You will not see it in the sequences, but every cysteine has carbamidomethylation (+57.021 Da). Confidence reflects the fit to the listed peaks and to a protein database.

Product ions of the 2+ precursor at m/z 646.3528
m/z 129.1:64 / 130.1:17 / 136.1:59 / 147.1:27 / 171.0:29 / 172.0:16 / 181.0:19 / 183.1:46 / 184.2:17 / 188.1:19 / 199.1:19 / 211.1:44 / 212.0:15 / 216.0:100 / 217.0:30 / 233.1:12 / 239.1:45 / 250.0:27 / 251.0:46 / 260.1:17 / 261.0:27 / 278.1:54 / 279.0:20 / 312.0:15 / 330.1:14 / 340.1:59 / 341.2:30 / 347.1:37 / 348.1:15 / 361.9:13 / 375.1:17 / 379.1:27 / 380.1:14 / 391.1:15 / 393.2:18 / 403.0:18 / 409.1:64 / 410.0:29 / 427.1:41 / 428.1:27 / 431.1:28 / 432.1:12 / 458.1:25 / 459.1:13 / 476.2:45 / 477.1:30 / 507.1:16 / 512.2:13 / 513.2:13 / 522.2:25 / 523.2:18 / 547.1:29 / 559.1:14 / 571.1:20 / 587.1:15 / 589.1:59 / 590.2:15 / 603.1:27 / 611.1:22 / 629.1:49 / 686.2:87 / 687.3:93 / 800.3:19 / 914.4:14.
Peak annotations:
147.1 y1 +K
260.1 y2 +I
347.1 y3 +S
476.2 y4 +E
589.1 y5 +L
686.2 y6 +P
216.0 b2 +TN
379.1 b3 +Y
129.1 y1-H2O
330.1 y3-NH3
458.1 y4-H2O
361.9 b3-NH3
136.1 Y immonium
590.2 y5+i
Candidate: TNYNIPLESIK
Confidence: near certain
Mass error: +7.0 ppm | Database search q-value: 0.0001

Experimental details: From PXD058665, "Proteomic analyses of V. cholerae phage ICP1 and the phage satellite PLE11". Species listed for the study: Vibrio cholerae O1 biovar El Tor str. N16961 and Vibrio phage ICP1_2006_E. Conditions of this sample: strain: ICP1_2006_Dha_E deltaCRISPR deltacas2-3; material: purified ICP1 virions; genotype: PLE-negative host; treatment: infection with ICP1_2006_Dha_E deltaCRISPR deltacas2-3 at MOI 2.5. Cleavage enzyme: trypsin. Fragmentation: HCD; instrument: Orbitrap Fusion Lumos. Fragment m/z values are accurate only to about 0.5.